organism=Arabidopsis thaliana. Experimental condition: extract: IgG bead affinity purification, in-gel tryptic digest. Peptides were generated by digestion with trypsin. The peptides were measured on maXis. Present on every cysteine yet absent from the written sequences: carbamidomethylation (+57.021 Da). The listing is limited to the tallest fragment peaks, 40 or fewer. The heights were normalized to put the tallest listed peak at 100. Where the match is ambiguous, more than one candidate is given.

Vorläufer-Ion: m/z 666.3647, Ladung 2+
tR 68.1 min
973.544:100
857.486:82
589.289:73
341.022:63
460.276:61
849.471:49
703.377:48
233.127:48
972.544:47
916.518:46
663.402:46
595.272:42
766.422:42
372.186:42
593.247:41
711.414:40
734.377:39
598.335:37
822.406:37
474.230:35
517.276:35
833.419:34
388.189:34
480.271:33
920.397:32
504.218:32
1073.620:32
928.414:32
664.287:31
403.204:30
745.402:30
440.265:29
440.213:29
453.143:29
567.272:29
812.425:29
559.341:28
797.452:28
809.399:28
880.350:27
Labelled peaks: 460.28 y4 | 559.34 y5 | 745.40 y7 | 474.23 b5 | 233.13 a2
Best hit: (+26.02)-FSVGGLADVAEIK - 40% or another sequence or form - 60%
Precursor neutral mass: 1330.715 Da